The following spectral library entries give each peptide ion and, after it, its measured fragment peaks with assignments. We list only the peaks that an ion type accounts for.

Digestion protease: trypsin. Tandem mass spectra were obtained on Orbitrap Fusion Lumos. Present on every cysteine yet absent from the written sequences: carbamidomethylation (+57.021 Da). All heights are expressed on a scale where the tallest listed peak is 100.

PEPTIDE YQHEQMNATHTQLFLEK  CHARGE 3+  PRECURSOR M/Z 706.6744
102.055	7	immonium E
110.071	61	immonium H
120.081	17	immonium F
129.102	64	y1-H2O
130.086	29	y1-NH3
136.075	62	immonium Y
147.113	35	y1
239.113	11	internal TH
249.098	8	internal HE-H2O
258.144	22	y2-H2O
267.109	20	internal HE
275.100	17	b2-NH3
276.154	19	y2
292.128	16	b2
389.242	16	y3
411.178	7	b3-H2O
429.188	20	b3
499.276	7	y8-H2O²⁺
536.309	15	y4
558.228	8	b4
686.291	8	b5
701.007	8	precursor-NH3³⁺
726.317	8	b12-H2O²⁺
726.809	8	b12-NH3²⁺
735.314	19	b12²⁺
771.884	10	y13-H2O²⁺
777.442	11	y6
791.857	18	b13²⁺
878.499	42	y7
904.934	11	y15-H2O²⁺
931.375	8	b7
1015.560	39	y8
1103.444	8	b9
1341.553	12	b11
1689.823	17	y14
1712.744	11	b14-NH3
1729.774	19	b14
1826.886	100	y15
Confidence in the match: very high, 99%

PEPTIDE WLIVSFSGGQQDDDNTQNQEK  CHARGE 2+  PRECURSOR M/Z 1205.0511
120.080	4	immonium F
129.102	2	y1-H2O
159.091	11	immonium W
185.165	5	internal IV-CO
187.107	2	internal VS
199.179	3	internal LI-CO
207.112	3	internal SF-CO
213.160	4	internal IV
227.175	4	internal LI
235.108	3	internal SF
243.109	5	internal QN
258.144	4	y2-H2O
272.175	68	a2
276.154	4	y2
300.169	100	b2
372.151	3	internal QQD
386.200	5	y3-H2O
404.216	5	y3
413.253	28	b3
458.196	3	internal NTQN
501.230	6	y4-NH3
512.326	3	b4
518.256	20	y4
628.303	3	y5-H2O
629.280	6	y5-NH3
646.315	12	y5
747.360	13	y6
844.384	4	y7-NH3
861.405	18	y7
959.412	2	y8-NH3
976.427	12	y8
1091.450	11	y9
1188.453	5	y10-H2O
1317.505	5	y11-NH3
1334.549	3	y11
1519.619	5	y13
1576.656	8	y14
1663.672	4	y15
1897.765	5	y17
Confidence in the match: very high, 99%

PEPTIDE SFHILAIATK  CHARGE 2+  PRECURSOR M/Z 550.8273
110.071	59	immonium H
120.081	7	immonium F
129.102	24	y1-H2O
130.086	16	y1-NH3
147.113	32	y1
185.129	4	internal LA
207.112	47	a2
223.155	22	internal HI-CO
227.175	3	internal IL
230.150	10	y2-H2O
235.108	4	b2
248.160	36	y2
251.150	24	internal HI
285.134	7	internal FH
298.212	16	internal ILA
301.186	4	y3-H2O
319.197	32	y3
354.155	40	b3-H2O
357.212	5	internal AIAT
364.235	5	internal HIL
369.249	11	internal LAIA
372.166	100	b3
398.218	3	internal FHI
432.281	14	y4
433.776	99	y8²⁺
457.255	5	a4
485.249	30	b4
503.318	24	y5
541.822	3	precursor-H2O²⁺
616.402	76	y6
641.374	3	a6
669.371	44	b6
711.474	5	y7-H2O
729.486	75	y7
782.454	17	b7
848.535	12	y8-H2O
853.494	11	b8
866.544	29	y8
1013.614	12	y9
1100.650	49	precursor
Confidence in the match: very high, 99%

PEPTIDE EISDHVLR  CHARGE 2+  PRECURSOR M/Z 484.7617
102.055	3	a1
110.071	7	immonium H
112.086	1	immonium R-NH3
158.092	2	y1-NH3
175.119	15	y1
203.066	1	internal SD
215.139	55	a2
225.122	4	b2-H2O
237.135	2	internal HV
243.134	4	b2
253.092	2	internal DH
288.203	15	y2
311.177	2	y5-H2O²⁺
312.157	2	b3-H2O
322.112	2	internal SDH-H2O
340.125	5	internal SDH
370.244	1	y3-NH3
387.271	19	y3
439.194	5	internal SDHV
507.304	2	y4-NH3
524.330	58	y4
554.256	1	a5
564.241	8	b5-H2O
582.249	1	b5
639.356	20	y5
663.309	4	b6-H2O
708.378	10	y6-H2O
709.368	3	y6-NH3
726.388	100	y6
776.393	1	b7-H2O
839.474	11	y7
Confidence in the match: very high, 99%

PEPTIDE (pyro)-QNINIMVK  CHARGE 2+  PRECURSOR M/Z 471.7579
101.071	4	immonium Q
104.053	27	immonium M
129.102	54	y1-H2O
130.086	47	y1-NH3
147.113	64	y1
228.171	7	y2-H2O
246.180	39	y2
377.222	21	y3
435.198	7	b4-H2O
453.208	53	b4
455.260	4	internal NINI
462.752	4	precursor-H2O²⁺
538.296	19	a5
548.282	6	b5-H2O
566.292	100	b5
669.336	14	a6
679.320	8	b6-H2O
697.332	64	b6
768.404	4	a7
796.400	7	b7
Confidence in the match: high, 90%

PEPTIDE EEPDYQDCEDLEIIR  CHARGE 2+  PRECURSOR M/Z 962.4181
102.055	5	a1
136.075	19	immonium Y
175.119	25	y1
185.091	15	internal PD-CO
199.108	3	internal EP-CO
209.092	4	internal EP-H2O
213.087	84	internal PD
227.103	4	internal EP
231.097	16	a2
241.082	8	b2-H2O
251.103	7	internal DY-CO
259.092	9	b2
279.098	4	internal DY
288.202	14	y2
292.128	5	internal YQ
338.134	7	b3-H2O
358.161	3	internal EDL
376.148	20	internal PDY
401.286	19	y3
407.155	4	internal DYQ
453.165	7	b4-H2O
504.204	15	internal PDYQ
530.329	14	y4
619.235	12	internal PDYQD
643.412	45	y5
727.329	3	y11²⁺
758.438	20	y6
824.854	4	y13-NH3²⁺
887.475	20	y7
1047.509	60	y8
1145.510	7	y9-NH3
1162.538	100	y9
1273.574	39	y10-NH3
1290.598	33	y10
1453.664	32	y11
1568.698	18	y12
1665.746	27	y13
Confidence in the match: very high, 99%